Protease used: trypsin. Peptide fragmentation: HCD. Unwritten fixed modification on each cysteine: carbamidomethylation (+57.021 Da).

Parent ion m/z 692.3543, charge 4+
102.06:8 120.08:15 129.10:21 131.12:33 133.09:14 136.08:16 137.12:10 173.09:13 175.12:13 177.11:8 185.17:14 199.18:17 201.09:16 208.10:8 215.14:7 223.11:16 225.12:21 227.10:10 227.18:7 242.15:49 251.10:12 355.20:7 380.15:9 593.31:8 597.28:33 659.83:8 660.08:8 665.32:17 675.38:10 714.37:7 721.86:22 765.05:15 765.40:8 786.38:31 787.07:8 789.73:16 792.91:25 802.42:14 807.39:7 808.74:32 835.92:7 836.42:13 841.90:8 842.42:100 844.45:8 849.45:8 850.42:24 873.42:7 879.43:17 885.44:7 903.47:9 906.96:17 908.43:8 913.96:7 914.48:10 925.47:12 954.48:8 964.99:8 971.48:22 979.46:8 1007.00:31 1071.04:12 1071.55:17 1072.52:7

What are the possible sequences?
LQTGPEKAELQELNARLYDYVCR, very high

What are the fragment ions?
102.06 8 Imm-E
120.08 15 none
129.10 21 none
131.12 33 none
133.09 14 none
136.08 16 Imm-Y
137.12 10 none
173.09 13 AE-CO internal
175.12 13 y1
177.11 8 none
185.17 14 none
199.18 17 none
201.09 16 AE internal
208.10 8 none
215.14 7 none
223.11 16 none
225.12 21 b2-NH3
227.10 10 PE internal
227.18 7 none
242.15 49 b2
251.10 12 none
355.20 7 PEK internal
380.15 9 none
593.31 8 none
597.28 33 y4
659.83 8 none
660.08 8 none
665.32 17 y10 2+
675.38 10 none
714.37 7 y17 3+
721.86 22 y11 2+
765.05 15 none
765.40 8 none
786.38 31 y12 2+
787.07 8 none
789.73 16 y19 3+
792.91 25 none
802.42 14 none
807.39 7 none
808.74 32 y20 3+
835.92 7 none
836.42 13 none
841.90 8 y13-NH3 2+
842.42 100 y21 3+
844.45 8 none
849.45 8 none
850.42 24 y13 2+
873.42 7 none
879.43 17 none
885.44 7 none
903.47 9 none
906.96 17 y14 2+
908.43 8 none
913.96 7 none
914.48 10 none
925.47 12 none
954.48 8 b9
964.99 8 none
971.48 22 y15 2+
979.46 8 none
1007.00 31 y16 2+
1071.04 12 y17 2+
1071.55 17 y17 2+ isotope
1072.52 7 none

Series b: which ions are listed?
b2 and b9.